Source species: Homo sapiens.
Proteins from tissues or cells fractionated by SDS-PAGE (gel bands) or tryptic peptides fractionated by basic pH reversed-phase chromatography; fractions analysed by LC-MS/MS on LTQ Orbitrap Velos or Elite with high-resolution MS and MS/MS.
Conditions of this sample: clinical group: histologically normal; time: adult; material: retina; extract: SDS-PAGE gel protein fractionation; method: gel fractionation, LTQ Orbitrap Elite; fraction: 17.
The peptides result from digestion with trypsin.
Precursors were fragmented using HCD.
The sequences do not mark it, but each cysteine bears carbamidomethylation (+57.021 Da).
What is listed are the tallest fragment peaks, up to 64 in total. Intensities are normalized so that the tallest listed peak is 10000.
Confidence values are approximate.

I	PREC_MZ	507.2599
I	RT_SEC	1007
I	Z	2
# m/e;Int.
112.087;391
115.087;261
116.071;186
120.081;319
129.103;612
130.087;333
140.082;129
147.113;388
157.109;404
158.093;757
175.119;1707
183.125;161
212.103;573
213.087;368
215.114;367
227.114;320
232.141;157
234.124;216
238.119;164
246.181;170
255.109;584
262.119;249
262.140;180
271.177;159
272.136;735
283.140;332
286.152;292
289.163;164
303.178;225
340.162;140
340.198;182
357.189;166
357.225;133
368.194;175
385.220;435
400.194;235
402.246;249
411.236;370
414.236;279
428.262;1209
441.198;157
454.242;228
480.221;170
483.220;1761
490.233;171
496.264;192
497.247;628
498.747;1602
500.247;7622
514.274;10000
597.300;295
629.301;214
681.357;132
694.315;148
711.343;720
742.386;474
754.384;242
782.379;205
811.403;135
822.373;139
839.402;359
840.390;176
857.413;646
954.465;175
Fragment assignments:
y1 175.12
y2 232.14
y3 303.18
y5 514.27
y6 629.30
y7 742.39
y8 857.41
b2 272.14
b3 385.22
b4 500.25
b5 597.30
b6 711.34
b7 782.38
b8 839.40
y1-H2O 157.11
y1-NH3 158.09
y2-NH3 215.11
y3-NH3 286.15
y4-NH3 400.19
y5-NH3 497.25
y8-NH3 840.39
b2-NH3 255.11
b3-NH3 368.19
b4-NH3 483.22
b6-NH3 694.32
b8-NH3 822.37
a3 357.23
a7 754.38
a8 811.40
prec-NH3(2+) 498.75
internal-PN 212.10
internal-DP 213.09
internal-PNA 283.14
internal-PNAG 340.16
internal-DLDP 441.20
imm R-NH3 112.09
Likeliest peptide: RDLDPNAGR (confidence 99%)
Molecular formula: C40H68N16O15
Theoretical neutral mass: 1012.5050 Da
Protein match: Protein unc-119 homolog A (UNC119, Q13432)
Protein positions: 119-127
Observed mass: 1012.505 Da